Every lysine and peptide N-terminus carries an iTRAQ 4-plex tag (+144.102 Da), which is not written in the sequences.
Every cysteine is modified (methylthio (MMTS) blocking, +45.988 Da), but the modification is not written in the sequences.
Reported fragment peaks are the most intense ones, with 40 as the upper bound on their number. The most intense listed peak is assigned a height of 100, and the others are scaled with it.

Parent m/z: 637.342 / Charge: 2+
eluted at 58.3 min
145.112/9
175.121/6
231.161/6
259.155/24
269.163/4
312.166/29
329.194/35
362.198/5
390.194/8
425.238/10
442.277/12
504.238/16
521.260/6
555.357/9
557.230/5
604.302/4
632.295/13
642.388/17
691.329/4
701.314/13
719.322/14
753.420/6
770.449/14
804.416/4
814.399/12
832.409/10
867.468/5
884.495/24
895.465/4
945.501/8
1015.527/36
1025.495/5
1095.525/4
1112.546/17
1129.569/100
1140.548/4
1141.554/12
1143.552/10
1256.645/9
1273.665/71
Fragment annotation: y1 (175.121) | y3 (329.194) | y4 (442.277) | y5 (555.357) | y6 (642.388) | y7 (770.449) | y8 (884.495) | y9 (1015.527) | b1 (259.155) | b2 (390.194) | b3 (504.238) | b4 (632.295) | b5 (719.322) | b6 (832.409) | b7 (945.501) | y3-NH3 (312.166) | y7-NH3 (753.420) | y8-NH3 (867.468) | b5-H2O (701.314) | b6-H2O (814.399) | a1 (231.161) | a2 (362.198) | a4 (604.302) | a5 (691.329) | a6 (804.416)
Candidates:
1. NMNQSLLPGR [0.99]
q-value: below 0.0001 | Source protein: Major outer membrane protein 40 (omp40, Q9Z4J5) | Organism: Acidithiobacillus ferrooxidans

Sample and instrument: Taxon: Acidithiobacillus ferrooxidans ATCC 53993. Protein cleavage by trypsin. The spectra were recorded on TripleTOF 5600.